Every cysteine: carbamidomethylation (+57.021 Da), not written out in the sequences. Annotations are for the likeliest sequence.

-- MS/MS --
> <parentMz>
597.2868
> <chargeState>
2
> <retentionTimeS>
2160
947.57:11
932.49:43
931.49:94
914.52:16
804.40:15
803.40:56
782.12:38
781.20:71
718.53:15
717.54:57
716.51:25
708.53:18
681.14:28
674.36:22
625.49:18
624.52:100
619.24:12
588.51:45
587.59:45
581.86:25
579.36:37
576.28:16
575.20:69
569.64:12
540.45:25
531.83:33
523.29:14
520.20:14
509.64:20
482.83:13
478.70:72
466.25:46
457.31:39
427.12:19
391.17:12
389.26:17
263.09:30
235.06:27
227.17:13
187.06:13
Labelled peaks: y7 931.49, y4 575.20, y6 803.40, y7(2+) 466.25, y7 M+1 932.49, y8(2+) 531.83, b2 263.09, a2 235.06, y5 674.36, y3 389.26, y4 M+1 576.28, y7-NH3 914.52, y6 M+1 804.40, b4 520.20, b5 619.24, b3 391.17
Match: MMQEVWLEK (secure, 99%)
Modified residues: none; Molecular formula: C53H84N12O15S2; Intensity explained: 40%; Bonds covered: 6 of 8; Species: Trypanosoma brucei; Stretches of unproven order: L7-K9

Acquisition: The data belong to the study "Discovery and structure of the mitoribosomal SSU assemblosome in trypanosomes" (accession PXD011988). Species: Trypanosoma brucei brucei TREU927. Sample details: strain: TREU927; material: affinity-purified mitoribosomal small subunit assembly intermediate. Peptides were generated by digestion with trypsin. Note that the instrument was LTQ Orbitrap Elite. The fragment scans are low resolution (about ±0.5 m/z).